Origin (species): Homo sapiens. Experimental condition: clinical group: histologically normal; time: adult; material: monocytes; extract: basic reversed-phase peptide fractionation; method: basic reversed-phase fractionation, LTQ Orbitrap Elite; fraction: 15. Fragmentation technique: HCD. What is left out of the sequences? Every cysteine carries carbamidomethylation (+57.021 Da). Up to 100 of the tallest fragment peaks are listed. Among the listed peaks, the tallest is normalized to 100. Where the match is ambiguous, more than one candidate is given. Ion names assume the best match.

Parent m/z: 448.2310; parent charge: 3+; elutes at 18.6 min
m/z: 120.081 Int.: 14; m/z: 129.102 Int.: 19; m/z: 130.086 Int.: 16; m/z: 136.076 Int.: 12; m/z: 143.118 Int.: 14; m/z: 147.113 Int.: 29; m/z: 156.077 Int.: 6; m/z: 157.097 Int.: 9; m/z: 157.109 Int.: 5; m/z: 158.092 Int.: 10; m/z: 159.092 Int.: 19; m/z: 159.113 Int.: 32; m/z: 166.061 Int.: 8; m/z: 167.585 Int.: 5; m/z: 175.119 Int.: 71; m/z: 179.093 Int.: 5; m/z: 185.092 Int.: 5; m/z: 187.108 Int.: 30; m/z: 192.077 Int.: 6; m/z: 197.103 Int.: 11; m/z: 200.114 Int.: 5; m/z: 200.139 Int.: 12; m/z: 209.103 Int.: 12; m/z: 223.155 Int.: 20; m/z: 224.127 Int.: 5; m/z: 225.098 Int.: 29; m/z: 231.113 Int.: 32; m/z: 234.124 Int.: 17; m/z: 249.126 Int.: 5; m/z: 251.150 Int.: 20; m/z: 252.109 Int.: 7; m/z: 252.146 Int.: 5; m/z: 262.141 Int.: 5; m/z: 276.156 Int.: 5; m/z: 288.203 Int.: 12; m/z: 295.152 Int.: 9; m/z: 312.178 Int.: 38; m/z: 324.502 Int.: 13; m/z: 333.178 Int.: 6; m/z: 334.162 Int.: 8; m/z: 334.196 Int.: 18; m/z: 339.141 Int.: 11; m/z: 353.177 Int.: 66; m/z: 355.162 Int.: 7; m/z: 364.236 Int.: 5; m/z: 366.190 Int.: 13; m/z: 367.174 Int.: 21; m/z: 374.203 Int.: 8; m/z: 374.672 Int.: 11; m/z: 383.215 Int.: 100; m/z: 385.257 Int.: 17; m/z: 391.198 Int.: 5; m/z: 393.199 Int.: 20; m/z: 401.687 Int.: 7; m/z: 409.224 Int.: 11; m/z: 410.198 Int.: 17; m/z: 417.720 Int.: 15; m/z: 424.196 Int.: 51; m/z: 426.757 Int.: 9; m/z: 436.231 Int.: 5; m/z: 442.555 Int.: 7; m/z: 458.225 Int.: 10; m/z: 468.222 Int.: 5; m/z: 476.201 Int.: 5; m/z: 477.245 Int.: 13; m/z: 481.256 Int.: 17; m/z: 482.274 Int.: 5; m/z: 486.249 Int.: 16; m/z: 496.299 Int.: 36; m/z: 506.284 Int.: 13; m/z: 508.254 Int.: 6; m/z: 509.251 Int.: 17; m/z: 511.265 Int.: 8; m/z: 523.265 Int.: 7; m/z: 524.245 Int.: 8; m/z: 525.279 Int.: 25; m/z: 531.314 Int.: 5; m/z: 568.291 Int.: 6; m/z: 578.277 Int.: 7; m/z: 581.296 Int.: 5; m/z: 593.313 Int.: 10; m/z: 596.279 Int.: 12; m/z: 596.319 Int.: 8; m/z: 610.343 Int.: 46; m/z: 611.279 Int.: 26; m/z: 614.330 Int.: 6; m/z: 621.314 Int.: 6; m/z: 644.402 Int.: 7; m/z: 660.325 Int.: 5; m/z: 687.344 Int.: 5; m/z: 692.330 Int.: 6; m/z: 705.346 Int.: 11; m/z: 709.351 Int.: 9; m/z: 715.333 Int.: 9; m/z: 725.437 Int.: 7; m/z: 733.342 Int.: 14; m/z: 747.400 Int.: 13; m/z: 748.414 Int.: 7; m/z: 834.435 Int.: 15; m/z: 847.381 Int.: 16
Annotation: 120.08 immonium F; 157.11 y1-18; 158.09 y1-17; 175.12 y1; 197.10 HS-28 internal; 209.10 AH internal; 223.16 LH-28 internal; 225.10 HS internal; 231.11 a2; 251.15 LH internal; 252.11 HN internal; 295.15 y2-17; 312.18 y2; 324.50 y8^3; 339.14 SHN internal; 355.16 b3-17; 366.19 y3-17; 367.17 b6^2; 374.20 y6^2; 383.22 y3; 417.72 y7^2; 424.20 b7^2; 436.23 HNIA internal; 442.56 precursor-17^3; 476.20 HSHN internal; 477.25 y8-18^2; 481.26 a4; 486.25 y8^2; 496.30 y4; 509.25 b4; 568.29 a5; 578.28 b5-18; 593.31 y5-17; 596.28 b5; 610.34 y5; 705.35 a6; 715.33 b6-18; 733.34 b6; 747.40 y6; 834.44 y7; 847.38 b7
Shortlist:
1. [Gln->pyro-Glu]-QFLHSHNIAHR | 99%
Molecular formula: C60H87N21O15
Theoretical neutral mass: 1341.6691 Da
Precursor mass error: +1.6 ppm
Protein: MAP kinase-activated protein kinase 3 (MAPKAPK3, Q16644)